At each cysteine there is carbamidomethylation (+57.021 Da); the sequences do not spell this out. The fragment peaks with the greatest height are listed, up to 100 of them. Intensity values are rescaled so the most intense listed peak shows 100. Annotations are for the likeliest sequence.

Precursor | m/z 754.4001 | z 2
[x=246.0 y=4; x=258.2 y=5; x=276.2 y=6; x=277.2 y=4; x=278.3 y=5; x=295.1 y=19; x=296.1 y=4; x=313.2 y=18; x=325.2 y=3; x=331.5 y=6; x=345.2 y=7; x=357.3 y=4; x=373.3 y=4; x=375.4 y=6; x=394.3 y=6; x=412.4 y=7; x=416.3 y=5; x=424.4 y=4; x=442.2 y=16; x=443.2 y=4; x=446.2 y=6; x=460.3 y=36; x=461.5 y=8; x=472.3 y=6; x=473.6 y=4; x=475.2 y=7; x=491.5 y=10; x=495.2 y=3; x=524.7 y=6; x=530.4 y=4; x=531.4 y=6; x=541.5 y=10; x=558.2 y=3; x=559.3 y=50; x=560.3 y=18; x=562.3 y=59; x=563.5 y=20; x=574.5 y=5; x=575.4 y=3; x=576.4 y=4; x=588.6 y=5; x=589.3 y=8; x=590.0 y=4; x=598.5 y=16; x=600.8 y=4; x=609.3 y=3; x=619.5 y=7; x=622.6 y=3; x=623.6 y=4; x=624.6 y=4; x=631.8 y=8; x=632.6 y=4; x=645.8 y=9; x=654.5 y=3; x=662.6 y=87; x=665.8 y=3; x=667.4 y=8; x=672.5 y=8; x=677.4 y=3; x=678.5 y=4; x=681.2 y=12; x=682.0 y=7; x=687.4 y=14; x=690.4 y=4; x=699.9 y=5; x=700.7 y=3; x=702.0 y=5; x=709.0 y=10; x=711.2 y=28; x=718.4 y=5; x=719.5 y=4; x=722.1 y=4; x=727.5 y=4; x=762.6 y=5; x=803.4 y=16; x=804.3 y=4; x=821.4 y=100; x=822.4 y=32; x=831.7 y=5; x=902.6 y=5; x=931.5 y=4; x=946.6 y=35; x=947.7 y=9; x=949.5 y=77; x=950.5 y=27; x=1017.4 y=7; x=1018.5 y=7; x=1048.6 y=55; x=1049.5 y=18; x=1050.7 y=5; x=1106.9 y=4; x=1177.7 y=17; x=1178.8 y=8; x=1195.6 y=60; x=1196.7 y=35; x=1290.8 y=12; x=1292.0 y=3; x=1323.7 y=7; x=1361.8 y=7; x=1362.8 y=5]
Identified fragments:
ion	m/z
y5	562.3
y6 +D	677.4
y8 +SG	821.4
y9 +K	949.5
y9^2	475.2
y10 +V	1048.6
y11 +F	1195.6
y11^2	598.5
y12 +K	1323.7
y12^2	662.6
y13^2 +P	711.2
b3 +SPK	313.2
b4 +F	460.3
b5 +V	559.3
b6 +K	687.4
b9 +SGD	946.6
b12 +ACI	1290.8
b12^2	645.8
b13 +A	1361.8
y8-18	803.4
y9-18	931.5
b3-18	295.1
b4-18	442.2
b5-18	541.5
a5	531.4
b11 or y11-18	1177.7
b4 13C	461.5
b5 13C	560.3
y8-18 13C	804.3
y8 13C	822.4
b9 13C	947.7
y9 13C	950.5
y10 13C	1049.5
y11 13C	1196.7
b12 13C	1292.0
b13 13C	1362.8
Suggested sequence: SPKFVKSGDACIAK
Chance of being right: 99%
Also possible: none close
PTMs: only the fixed ones; Elemental formula: C66H110N18O20S; Calculated mass: 1506.7864 Da; Matched intensity: 73%; Cleavages seen: 10 of 13; Measured neutral mass: 1506.786 Da

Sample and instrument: Species: Schizosaccharomyces pombe OY26. Sample conditions: strain: oy26; material: whole cell lysate; extract: in-gel digest with GluC. Proteolysis: Glu-C. Tandem mass spectra were obtained on LTQ Orbitrap Elite by means of CID fragmentation. Fragments were measured at unit resolution, so match them within 0.5 m/z.